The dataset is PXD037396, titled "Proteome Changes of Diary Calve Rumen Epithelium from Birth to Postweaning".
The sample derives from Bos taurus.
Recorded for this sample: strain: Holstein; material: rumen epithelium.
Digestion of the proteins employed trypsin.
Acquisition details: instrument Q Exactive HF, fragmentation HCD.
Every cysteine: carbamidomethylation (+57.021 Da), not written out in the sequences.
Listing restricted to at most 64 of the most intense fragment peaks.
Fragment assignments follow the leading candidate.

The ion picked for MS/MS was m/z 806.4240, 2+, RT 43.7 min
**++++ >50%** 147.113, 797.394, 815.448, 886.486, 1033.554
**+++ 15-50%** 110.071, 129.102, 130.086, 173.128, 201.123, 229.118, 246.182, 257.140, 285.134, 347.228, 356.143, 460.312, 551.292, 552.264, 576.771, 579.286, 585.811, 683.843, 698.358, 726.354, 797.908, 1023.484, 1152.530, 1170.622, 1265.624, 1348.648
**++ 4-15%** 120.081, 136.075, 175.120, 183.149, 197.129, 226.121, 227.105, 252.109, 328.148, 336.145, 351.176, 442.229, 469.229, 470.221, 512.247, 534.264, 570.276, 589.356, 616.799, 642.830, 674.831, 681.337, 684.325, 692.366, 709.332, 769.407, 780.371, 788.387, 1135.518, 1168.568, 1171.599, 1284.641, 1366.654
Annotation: {"immonium H": 110.071, "immonium F": 120.081, "y1-18": 129.102, "y1-17": 130.086, "y1": 147.113, "a2": 201.123, "b2": 229.118, "y2": 246.182, "NH internal": 252.109, "HF-28 internal": 257.140, "HF internal": 285.134, "y3": 347.228, "VNH internal": 351.176, "PEE internal": 356.143, "b4": 442.229, "y4": 460.312, "PEEL internal": 469.229, "b9^2+": 512.247, "a5": 551.292, "PEELT internal": 570.276, "b10^2+": 576.771, "b5": 579.286, "y10^2+": 585.811, "y5": 589.356, "y11^2+": 642.830, "b12-18^2+": 674.831, "y12^2+": 692.366, "a6": 698.358, "b6-17": 709.332, "b6": 726.354, "b7-17": 780.371, "b7": 797.394, "precursor-17^2+": 797.908, "y7": 815.448, "y8": 886.486, "b9": 1023.484, "y9": 1033.554, "b10": 1152.530, "y10": 1170.622, "b11": 1265.624, "b12-18": 1348.648, "b12": 1366.654}
What it could be:
#1 LDVNHFAPEELTVK (99%)
Chemical formula: C73H114N18O23
Mass error: +1.9 ppm
Matched intensity: 82%
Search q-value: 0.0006
Protein match: Heat shock protein beta-1 (HSPB1, Q3T149)
Organism: Bos taurus
Precursor neutral mass: 1610.833 Da
Termini: one end was not made by the enzyme